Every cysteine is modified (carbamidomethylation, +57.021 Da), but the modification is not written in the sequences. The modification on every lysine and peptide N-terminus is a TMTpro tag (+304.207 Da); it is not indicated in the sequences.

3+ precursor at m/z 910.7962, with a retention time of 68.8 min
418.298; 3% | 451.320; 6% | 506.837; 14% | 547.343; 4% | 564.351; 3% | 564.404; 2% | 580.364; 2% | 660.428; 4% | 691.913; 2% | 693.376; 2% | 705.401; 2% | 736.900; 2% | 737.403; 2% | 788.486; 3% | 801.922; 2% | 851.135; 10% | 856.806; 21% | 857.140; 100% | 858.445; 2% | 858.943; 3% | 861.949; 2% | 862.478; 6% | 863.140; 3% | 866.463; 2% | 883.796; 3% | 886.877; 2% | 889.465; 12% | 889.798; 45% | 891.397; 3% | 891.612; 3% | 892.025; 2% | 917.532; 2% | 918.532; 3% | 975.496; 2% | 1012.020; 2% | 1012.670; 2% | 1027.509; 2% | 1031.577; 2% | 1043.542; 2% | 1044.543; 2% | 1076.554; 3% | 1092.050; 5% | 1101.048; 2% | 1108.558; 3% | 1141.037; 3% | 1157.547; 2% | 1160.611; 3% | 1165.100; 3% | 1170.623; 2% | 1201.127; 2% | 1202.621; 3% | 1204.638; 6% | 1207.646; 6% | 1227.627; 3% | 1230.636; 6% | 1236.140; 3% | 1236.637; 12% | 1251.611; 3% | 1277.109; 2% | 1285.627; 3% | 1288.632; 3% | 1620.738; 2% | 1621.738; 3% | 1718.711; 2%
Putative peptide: IEIQENEM(ox)ES(ph)DKEK
Probability: 99%
Chemical formula: C94[13C]21H192N21[15N]6O43PS; Bonds covered: 11 of 13; Protein's organism: Plasmodium falciparum; Observed mass: 2729.367 Da
Fragment matches: 506.837 [y3++] | 889.465 [prec-CH4SO+++] | 451.320 [y1+] | 547.343 [b2+] | 660.428 [b3+] | 418.298 [b1+] | 1621.738 [b11-H3PO4+ isotope] | 1160.611 [b7+] | 564.351 [y4++] | 788.486 [b4+] | 858.943 [y9-H3PO4++ isotope] | 580.364 [y2+] | 1620.738 [b11-H3PO4+] | 858.445 [y9-H3PO4++] | 737.403 [y7-H3PO4++ isotope] | 1718.711 [b11+] | 917.532 [b5+] | 736.900 [y7-H3PO4++] | 1031.577 [b6+] | 1043.542 [y12-H3PO4++] | 1012.670 [y3+]

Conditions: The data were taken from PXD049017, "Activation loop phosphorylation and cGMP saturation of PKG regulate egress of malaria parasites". Source species: Plasmodium falciparum 3D7. Sample details: strain: 3D7; material: schizonts; treatment: compound 2 for 2 h then washout for 15 min; extract: phosphopeptides (SMOAC TiO2 and Fe-NTA), high pH reversed-phase fraction; tmt mix: PKG-GFP control, pkg T695A and pkg T695E lines (rapamycin treated), 3 biological x 2 technical replicates; fraction: 4. Digestion of the proteins employed trypsin. For these measurements the instrument was Orbitrap Eclipse and fragmentation was done by CID.